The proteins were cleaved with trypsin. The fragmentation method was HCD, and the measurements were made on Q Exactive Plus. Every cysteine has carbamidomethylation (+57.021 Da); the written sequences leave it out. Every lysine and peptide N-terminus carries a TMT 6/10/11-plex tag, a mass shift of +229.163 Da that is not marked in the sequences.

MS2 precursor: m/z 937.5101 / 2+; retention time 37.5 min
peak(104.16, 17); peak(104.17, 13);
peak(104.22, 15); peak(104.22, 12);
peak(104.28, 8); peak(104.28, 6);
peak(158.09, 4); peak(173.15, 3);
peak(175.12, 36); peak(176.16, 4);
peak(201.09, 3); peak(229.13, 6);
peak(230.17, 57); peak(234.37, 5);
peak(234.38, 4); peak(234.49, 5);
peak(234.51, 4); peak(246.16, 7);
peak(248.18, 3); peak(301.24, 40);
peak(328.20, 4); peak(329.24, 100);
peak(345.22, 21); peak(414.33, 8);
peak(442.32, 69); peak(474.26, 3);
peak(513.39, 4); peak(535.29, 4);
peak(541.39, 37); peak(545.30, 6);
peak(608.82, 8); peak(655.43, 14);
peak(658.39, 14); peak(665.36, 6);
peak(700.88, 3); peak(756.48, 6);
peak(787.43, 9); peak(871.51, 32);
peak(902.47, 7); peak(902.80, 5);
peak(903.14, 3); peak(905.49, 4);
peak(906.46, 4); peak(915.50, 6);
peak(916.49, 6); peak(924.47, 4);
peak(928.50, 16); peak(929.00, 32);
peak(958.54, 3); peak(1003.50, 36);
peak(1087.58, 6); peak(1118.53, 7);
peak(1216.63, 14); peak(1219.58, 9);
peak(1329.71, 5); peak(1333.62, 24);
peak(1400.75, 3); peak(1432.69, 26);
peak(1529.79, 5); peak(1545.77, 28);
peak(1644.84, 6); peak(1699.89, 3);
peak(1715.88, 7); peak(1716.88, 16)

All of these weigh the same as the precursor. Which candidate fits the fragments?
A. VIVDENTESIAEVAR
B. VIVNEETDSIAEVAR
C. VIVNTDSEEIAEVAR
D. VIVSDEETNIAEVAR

C

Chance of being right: 0.99
Assigned peaks:
| m/z | ion |
|---|---|
| 329.24 | b(1)+ |
| 442.32 | b(2)+ |
| 230.17 | whole tag |
| 301.24 | a(1)+ |
| 541.39 | b(3)+ |
| 1003.50 | y(9)+ |
| 175.12 | y(1)+ |
| 929.00 | precursor-NH3++ |
| 871.51 | b(6)+ |
| 1545.77 | y(14)+ |
| 1432.69 | y(13)+ |
| 1333.62 | y(12)+ |
| 345.22 | y(3)+ |
| 928.50 | precursor-H2O++ |
| 1216.63 | b(9)+ |
| 655.43 | b(4)+ |
| 658.39 | y(6)+ |
| 787.43 | y(7)+ |
| 1219.58 | y(11)+ |
| 414.33 | a(2)+ |
| 246.16 | y(2)+ |
| 1118.53 | y(10)+ |
| 1087.58 | b(8)+ |
| 756.48 | b(5)+ |
| 545.30 | y(5)+ |
| 229.13 | y(2)-NH3+ |
| 1529.79 | b(12)+ |
| 1329.71 | b(10)+ |
| 513.39 | a(3)+ |
| 158.09 | y(1)-NH3+ |
| 328.20 | y(3)-NH3+ |
| 1400.75 | b(11)+ |
| 1699.89 | b(14)+ |
| 958.54 | b(7)+ |
| 474.26 | y(4)+ |
| 201.09 | internal AE |